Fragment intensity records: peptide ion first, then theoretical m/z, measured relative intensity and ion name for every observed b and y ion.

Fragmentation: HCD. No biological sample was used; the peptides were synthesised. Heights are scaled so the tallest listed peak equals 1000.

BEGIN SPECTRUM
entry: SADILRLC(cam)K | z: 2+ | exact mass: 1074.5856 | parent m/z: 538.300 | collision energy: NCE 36
# m/e Abundance Ion
147.113 160 y1
159.076 650 b2
274.103 870 b3
307.143 220 y2
328.690 10 b6(2+)
345.210 30 y5(2+)
387.187 80 b4
401.752 260 y6(2+)
420.228 100 y3
459.266 240 y7(2+)
494.784 200 y8(2+)
500.271 20 b5
576.329 300 y4
656.373 230 b6
689.413 860 y5
769.457 70 b7
802.497 490 y6
917.524 1000 y7
929.487 70 b8
988.561 80 y8
END SPECTRUM

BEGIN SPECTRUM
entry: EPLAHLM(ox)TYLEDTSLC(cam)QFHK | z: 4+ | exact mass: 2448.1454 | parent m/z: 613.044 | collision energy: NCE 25
# m/e Abundance Ion
147.113 70 y1
284.172 60 y2
416.710 20 y6(2+)
431.240 40 y3
459.887 30 y11(3+)
460.226 140 y7(2+)
510.750 110 y8(2+)
568.264 240 y9(2+)
593.302 20 b10(2+)
632.785 680 y10(2+)
634.631 30 y15(3+)
680.317 170 y16(3+)
689.327 1000 y11(2+)
703.996 470 y17(3+)
719.329 150 y5
741.691 250 y18(3+)
770.859 190 y12(2+)
821.383 220 y13(2+)
832.413 50 y6
894.900 20 y14(2+)
919.445 70 y7
951.442 30 y15(2+)
1020.493 30 y8
1135.520 30 y9
END SPECTRUM

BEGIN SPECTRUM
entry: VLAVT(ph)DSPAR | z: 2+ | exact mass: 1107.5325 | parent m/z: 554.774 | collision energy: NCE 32
# m/e Abundance Ion
175.119 150 y1
213.160 1000 b2
246.156 20 y2
284.197 560 b3
343.209 220 y3
383.265 30 b4
413.179 90 y7(2+)
430.241 670 y4
448.697 140 y8(2+)
505.239 130 y9(2+)
545.268 340 y5
726.282 250 y6
825.350 150 y7
896.387 730 y8
1009.471 40 y9
END SPECTRUM

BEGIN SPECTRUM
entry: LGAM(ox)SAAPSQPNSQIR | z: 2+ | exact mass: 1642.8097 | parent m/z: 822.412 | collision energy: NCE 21
# m/e Abundance Ion
389.185 56 b4
547.254 167 b6
618.292 556 b7
714.389 333 y6
930.435 167 b10
1026.533 1000 y9
1097.570 278 y10
END SPECTRUM

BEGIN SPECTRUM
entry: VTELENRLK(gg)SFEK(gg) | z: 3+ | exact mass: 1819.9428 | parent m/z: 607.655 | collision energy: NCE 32
# m/e Abundance Ion
201.123 470 b2
261.156 1000 y1
330.166 80 b3
390.198 260 y2
537.267 170 y3
568.315 110 y7(2+)
624.299 440 y4
625.336 120 y8(2+)
689.857 250 y9(2+)
716.383 60 b11(2+)
746.399 430 y10(2+)
810.921 600 y11(2+)
842.437 70 b7
861.444 730 y12(2+)
866.437 170 y5
955.521 70 b8
979.521 80 y6
1135.622 60 y7
1249.665 90 y8
1378.707 100 y9
END SPECTRUM

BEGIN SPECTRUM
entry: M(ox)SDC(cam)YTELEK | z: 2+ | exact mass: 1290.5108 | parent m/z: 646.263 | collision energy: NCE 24
# m/e Abundance Ion
147.113 400 y1
235.075 550 b2
276.155 330 y2
350.102 250 b3
389.239 280 y3
471.715 80 y7(2+)
510.132 140 b4
518.282 310 y4
529.229 80 y8(2+)
572.745 70 y9(2+)
619.330 580 y5
673.196 80 b5
774.243 60 b6
782.393 580 y6
903.286 90 b7
942.424 490 y7
1016.370 60 b8
1057.451 1000 y8
1144.483 400 y9
END SPECTRUM

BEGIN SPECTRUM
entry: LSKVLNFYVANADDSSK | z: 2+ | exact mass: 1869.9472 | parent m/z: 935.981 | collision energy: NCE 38
# m/e Abundance Ion
147.113 330 y1
201.123 90 b2
234.145 420 y2
321.177 520 y3
329.218 340 b3
428.287 1000 b4
436.204 610 y4
541.371 240 b5
551.231 540 y5
622.268 540 y6
736.311 520 y7
807.348 740 y8
906.416 450 y9
1069.480 350 y10
1216.548 190 y11
1330.591 170 y12
1443.675 70 y13
END SPECTRUM